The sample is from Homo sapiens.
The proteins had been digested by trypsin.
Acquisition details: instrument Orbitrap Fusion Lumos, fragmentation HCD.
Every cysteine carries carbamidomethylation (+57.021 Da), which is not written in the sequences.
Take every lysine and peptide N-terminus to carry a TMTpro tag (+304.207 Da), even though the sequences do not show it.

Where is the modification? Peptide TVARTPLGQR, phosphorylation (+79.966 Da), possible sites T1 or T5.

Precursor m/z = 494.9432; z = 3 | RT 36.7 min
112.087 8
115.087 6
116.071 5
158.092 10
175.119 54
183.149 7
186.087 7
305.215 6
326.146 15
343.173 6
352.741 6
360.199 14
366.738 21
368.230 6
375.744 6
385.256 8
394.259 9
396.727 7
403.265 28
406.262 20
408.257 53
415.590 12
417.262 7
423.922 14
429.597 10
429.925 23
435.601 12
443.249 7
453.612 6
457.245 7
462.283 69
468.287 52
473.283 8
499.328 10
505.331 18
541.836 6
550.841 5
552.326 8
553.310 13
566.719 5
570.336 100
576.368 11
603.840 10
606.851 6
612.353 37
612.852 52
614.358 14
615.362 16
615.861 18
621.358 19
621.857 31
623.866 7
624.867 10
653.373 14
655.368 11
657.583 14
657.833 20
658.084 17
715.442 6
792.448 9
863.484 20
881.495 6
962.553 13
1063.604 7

When tested against b4++ at 366.738, b1+ at 406.262 and b2+ at 505.331, the placement at T5 holds and the placement at T1 does not. Site: T5. Peptide: TVART(+79.97)PLGQR.

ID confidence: confident
Interpreted peaks: 175.119 y1+; 360.199 y3+; 473.283 y4+; 570.336 y5+; 406.262 b1+; 505.331 b2+; 576.368 b3+; 366.738 b4++; 457.245 b5++; 158.092 y1-NH3+; 343.173 y3-NH3+; 553.310 y5-NH3+; 653.373 y6-H3PO4+; 715.442 b4-NH3+; 408.257 b5-H3PO4++; 541.836 b8-H3PO4++; 462.283 precursor-H3PO4+++; 186.087 int. GQ; 112.087 R-NH3 immonium; 305.215 cleaved tag